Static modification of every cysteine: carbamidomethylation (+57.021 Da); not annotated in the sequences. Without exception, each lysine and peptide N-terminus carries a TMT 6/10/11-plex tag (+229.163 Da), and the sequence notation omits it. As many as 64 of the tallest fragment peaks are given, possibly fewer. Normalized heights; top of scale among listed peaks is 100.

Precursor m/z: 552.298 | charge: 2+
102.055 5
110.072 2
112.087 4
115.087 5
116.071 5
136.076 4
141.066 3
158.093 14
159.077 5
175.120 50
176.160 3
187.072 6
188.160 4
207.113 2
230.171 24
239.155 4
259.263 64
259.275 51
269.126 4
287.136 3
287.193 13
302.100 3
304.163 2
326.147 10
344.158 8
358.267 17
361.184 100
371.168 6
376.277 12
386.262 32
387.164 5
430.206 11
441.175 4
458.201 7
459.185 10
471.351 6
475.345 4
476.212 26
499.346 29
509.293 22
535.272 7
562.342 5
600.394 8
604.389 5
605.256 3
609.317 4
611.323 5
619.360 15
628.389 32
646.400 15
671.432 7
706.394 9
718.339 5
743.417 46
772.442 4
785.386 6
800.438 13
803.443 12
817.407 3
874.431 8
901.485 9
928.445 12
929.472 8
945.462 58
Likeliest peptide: GVLEN[Deamidated]GER (confident)
Modifications: deamidation on N5
Elemental formula: C43[13C]4H79N12[15N]O17
Monoisotopic mass: 1102.5821 Da
Matched intensity: 54%
Source protein: Isoleucine--tRNA ligase (ileS, Q45477)
Species: Bacillus subtilis
Labelled peaks:
102.055 5 E immonium
110.072 2 ?
112.087 4 R-NH3 immonium
115.087 5 ?
116.071 5 ?
136.076 4 ?
141.066 3 ?
158.093 14 y1-NH3
159.077 5 int GE-CO
175.120 50 y1
176.160 3 ?
187.072 6 int GE
188.160 4 ?
207.113 2 ?
230.171 24 whole tag
239.155 4 ?
259.263 64 ?
259.275 51 ?
269.126 4 ?
287.136 3 y2-NH3
287.193 13 b1
302.100 3 int EN[Deamidated]G
304.163 2 y2
326.147 10 ?
344.158 8 y3-NH3
358.267 17 a2
361.184 100 y3
371.168 6 ?
376.277 12 ?
386.262 32 b2
387.164 5 ?
430.206 11 ?
441.175 4 ?
458.201 7 y4-H2O
459.185 10 y4-NH3
471.351 6 a3
475.345 4 ?
476.212 26 y4
499.346 29 b3
509.293 22 ?
535.272 7 ?
562.342 5 ?
600.394 8 a4
604.389 5 ?
605.256 3 y5
609.317 4 ?
611.323 5 ?
619.360 15 ?
628.389 32 b4
646.400 15 ?
671.432 7 ?
706.394 9 ?
718.339 5 y6
743.417 46 b5
772.442 4 a6
785.386 6 ?
800.438 13 b6
803.443 12 ?
817.407 3 y7
874.431 8 ?
901.485 9 ?
928.445 12 ?
929.472 8 ?
945.462 58 ?

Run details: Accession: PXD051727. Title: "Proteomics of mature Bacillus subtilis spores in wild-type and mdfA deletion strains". Species sampled: Bacillus subtilis PY79. Experimental condition: strain: PY79; material: mature spores; extract: high pH reversed-phase peptide fraction; fraction: 1. The sample was digested using trypsin. Instrument: Orbitrap Fusion.